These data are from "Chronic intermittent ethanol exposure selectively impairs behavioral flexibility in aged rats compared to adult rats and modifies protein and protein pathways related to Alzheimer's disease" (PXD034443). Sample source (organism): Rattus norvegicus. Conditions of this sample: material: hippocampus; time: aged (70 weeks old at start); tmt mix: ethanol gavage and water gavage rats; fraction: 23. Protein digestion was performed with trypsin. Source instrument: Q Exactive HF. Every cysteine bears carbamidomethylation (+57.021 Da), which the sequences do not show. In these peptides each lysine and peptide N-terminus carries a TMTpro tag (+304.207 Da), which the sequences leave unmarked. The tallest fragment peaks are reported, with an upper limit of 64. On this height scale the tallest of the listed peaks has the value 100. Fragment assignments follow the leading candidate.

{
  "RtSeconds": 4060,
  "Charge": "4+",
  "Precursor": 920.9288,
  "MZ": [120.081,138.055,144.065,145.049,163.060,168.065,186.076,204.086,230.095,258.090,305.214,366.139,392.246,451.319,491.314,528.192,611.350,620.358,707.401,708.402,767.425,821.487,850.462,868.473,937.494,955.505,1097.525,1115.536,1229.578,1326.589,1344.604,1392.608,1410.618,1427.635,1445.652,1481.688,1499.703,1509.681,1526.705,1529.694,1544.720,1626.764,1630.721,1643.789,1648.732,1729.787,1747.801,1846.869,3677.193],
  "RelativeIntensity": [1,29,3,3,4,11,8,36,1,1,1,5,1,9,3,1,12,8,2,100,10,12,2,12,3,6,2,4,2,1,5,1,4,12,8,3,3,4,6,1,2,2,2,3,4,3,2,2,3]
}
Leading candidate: not identified
Precursor neutral mass: 3679.686 Da